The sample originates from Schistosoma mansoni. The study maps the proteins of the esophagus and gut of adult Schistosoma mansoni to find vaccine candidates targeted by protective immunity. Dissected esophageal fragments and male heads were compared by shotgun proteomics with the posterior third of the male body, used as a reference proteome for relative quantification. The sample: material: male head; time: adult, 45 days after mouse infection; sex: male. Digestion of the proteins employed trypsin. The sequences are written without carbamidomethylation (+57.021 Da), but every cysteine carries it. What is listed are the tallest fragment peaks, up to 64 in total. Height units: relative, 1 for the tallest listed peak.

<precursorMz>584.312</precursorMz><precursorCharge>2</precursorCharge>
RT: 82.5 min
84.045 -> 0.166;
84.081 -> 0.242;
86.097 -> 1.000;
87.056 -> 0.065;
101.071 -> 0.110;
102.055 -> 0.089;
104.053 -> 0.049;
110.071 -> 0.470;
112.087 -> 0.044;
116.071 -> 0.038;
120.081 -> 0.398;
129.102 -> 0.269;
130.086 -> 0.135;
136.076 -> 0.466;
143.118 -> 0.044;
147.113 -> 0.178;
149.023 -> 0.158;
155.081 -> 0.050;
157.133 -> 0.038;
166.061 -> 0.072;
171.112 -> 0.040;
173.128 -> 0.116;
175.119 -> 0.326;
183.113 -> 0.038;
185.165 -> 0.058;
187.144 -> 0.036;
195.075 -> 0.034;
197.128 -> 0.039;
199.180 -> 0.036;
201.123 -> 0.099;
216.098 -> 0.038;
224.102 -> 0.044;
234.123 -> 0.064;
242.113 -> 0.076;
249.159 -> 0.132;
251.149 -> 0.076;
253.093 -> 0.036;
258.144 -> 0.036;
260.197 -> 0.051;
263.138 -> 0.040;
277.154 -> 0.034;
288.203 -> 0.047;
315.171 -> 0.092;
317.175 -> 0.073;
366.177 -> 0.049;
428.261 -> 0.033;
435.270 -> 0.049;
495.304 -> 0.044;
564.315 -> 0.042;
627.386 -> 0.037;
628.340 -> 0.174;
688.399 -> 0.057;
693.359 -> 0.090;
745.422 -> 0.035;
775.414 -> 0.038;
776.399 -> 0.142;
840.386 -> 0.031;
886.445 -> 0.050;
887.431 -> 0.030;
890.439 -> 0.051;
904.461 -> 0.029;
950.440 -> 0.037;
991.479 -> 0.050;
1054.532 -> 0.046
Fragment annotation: imm E-H2O at 84.045, imm K-NH3 at 84.081, imm L/I at 86.097, imm N at 87.056, imm E at 102.055, imm H at 110.071, y1-H2O at 129.102, y1-NH3 at 130.086, y1 at 147.113, b2 at 251.149, y2 at 260.197, b3 at 366.177, y8 at 1054.532
Peptide call: IHDLWNELK, 0.99
PTMs: none
Molecular formula: C54H82N14O15
Calculated monoisotopic mass: 1166.6084 Da
Backbone bonds with an ion: 5 of 8
Residues whose order the peaks leave open: L4-E7
Apparently also in the isolation window: LSQM[Oxidation]EEFIR/2 at m/z 584.79, with y1 at 175.119, b2 at 201.123, y2 at 288.203, y3 at 435.270, y4 at 564.315, y5 at 693.359, y6 at 840.386